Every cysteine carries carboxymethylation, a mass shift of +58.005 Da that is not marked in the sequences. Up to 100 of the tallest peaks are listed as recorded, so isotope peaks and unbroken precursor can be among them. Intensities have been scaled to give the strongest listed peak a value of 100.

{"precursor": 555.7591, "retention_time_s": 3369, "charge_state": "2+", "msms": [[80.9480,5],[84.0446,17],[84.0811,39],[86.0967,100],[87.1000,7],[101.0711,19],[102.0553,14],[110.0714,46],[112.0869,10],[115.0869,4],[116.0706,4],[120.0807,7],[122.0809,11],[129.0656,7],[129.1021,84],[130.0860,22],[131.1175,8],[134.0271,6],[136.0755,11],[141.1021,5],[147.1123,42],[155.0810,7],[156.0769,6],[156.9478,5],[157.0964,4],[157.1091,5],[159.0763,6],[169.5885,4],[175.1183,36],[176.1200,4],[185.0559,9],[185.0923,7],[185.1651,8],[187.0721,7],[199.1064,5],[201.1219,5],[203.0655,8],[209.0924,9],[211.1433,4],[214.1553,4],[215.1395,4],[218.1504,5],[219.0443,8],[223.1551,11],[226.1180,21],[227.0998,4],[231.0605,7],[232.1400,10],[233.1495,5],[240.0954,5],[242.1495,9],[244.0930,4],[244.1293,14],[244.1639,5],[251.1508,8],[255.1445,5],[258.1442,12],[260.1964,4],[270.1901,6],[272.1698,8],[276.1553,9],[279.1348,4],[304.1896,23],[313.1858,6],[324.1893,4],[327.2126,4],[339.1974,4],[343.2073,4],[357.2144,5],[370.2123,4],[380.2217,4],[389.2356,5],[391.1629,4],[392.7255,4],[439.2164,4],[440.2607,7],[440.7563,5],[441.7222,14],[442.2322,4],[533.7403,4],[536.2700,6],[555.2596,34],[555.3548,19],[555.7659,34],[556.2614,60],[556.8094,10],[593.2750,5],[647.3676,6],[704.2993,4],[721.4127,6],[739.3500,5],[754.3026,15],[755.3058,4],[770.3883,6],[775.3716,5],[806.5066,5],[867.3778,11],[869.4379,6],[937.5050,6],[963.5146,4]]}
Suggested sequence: DKLCGPYEK (confidence 0.99)
Mods: only the fixed ones | Molecular formula: C48H75N11O17S | Monoisotopic mass: 1109.5063 Da | Precursor error: -2.4 ppm | Share of listed intensity explained: 39% | Observed mass: 1109.504 Da
Ions assigned: imm E-H2O at 84.0446, imm K-NH3 at 84.0811, imm L/I at 86.0967, imm L/I M+1 at 87.1000, imm E at 102.0553, y(1)-H2O at 129.1021, y(1)-NH3 at 130.0860, imm Y at 136.0755, y(1) at 147.1123, b(2)-H2O at 226.1180, b(2)-NH3 at 227.0998, b(2) at 244.1293, y(2)-H2O at 258.1442, y(2) at 276.1553, b(3)-H2O at 339.1974, b(3) at 357.2144, y(3) at 439.2164, y(4) at 536.2700, y(6) at 754.3026, y(6) M+1 at 755.3058, y(7) at 867.3778

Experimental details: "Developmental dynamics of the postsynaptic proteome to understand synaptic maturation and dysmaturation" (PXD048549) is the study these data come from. Species in the dataset: Callithrix jacchus and Mus musculus. Sample conditions: health: normal; time: adult; extract: postsynaptic density fraction. Protease for the digest: trypsin. MS/MS on Q Exactive HF-X, fragmentation by HCD.